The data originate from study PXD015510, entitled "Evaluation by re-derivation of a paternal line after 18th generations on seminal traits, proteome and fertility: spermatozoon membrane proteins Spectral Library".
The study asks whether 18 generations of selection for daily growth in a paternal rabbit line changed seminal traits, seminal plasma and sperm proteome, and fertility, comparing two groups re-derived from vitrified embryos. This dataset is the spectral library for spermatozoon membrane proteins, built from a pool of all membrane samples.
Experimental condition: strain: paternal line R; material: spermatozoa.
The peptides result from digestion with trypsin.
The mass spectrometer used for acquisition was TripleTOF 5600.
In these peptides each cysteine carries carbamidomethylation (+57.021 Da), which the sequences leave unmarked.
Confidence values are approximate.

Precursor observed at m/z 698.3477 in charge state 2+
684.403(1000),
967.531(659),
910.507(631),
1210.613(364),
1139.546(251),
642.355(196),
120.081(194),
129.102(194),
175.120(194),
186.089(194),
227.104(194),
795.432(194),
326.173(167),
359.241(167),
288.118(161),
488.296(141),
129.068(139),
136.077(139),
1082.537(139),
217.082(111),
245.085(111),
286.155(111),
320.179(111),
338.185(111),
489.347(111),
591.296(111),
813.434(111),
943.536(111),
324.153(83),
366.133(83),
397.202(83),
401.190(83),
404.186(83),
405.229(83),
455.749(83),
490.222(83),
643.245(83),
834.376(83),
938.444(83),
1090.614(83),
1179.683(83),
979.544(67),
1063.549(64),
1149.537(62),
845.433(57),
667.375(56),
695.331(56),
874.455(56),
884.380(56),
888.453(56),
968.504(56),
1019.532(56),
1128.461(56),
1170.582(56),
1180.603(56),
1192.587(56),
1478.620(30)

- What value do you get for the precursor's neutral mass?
  Multiplying (m/z − 1.00728) by 2 gives a neutral mass of 1394.681 Da.

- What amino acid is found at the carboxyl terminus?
  R, arginine.

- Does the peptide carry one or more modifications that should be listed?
  None.

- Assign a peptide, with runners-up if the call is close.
  GQAGDGPEPVELAR (confident)

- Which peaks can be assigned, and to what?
  int(AG) = 129.07, y1 = 175.12, b2 = 186.09, int(PE) = 227.10, int(EPV) = 326.17, y3 = 359.24, y8^2+ = 455.75, y6-NH3 = 667.38, y6 = 684.40, y7-H2O = 795.43, y7 = 813.43, y8 = 910.51, y9 = 967.53, y10 = 1082.54, y12-H2O = 1192.59, y12 = 1210.61